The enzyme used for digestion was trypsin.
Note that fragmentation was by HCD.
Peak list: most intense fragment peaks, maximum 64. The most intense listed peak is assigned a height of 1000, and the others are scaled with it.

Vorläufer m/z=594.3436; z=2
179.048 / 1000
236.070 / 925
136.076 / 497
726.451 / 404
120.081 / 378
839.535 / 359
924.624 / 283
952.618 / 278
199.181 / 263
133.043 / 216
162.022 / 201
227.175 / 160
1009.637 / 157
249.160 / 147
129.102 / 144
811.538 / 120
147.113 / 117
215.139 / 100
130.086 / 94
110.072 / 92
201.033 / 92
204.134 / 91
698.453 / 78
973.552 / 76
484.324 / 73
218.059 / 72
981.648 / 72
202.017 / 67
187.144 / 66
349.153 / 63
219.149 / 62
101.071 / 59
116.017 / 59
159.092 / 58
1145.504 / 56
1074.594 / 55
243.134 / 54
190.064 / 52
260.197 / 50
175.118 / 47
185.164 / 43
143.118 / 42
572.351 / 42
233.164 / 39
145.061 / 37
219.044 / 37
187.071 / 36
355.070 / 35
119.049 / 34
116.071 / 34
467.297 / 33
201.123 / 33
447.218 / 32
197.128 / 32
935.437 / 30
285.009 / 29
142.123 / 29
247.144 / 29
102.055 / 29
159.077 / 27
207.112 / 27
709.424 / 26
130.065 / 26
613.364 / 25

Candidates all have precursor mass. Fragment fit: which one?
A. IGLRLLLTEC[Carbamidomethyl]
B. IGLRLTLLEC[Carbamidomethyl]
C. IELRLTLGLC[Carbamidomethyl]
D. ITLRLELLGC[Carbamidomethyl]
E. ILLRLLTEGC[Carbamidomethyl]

Choice D, ITLRLELLGC[Carbamidomethyl]. Per candidate, the matched b and y ions number 3 for A, 3 for B, 7 for C, 11 for D and 6 for E.

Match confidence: 0.99
Assignments:
mz,ion
179.048,y1
236.070,y2
726.451,b6
839.535,b7
924.624,a8
952.618,b8
199.181,internal-LL-28
133.043,imm C(cam)
227.175,internal-LL
1009.637,b9
811.538,a7
215.139,b2
698.453,a6
973.552,y8
484.324,b4
218.059,y2-18
981.648,a9
187.144,a2
349.153,y3
1074.594,y9
243.134,internal-LE
467.297,b4-17
197.128,b2-18
102.055,imm E
709.424,b6-17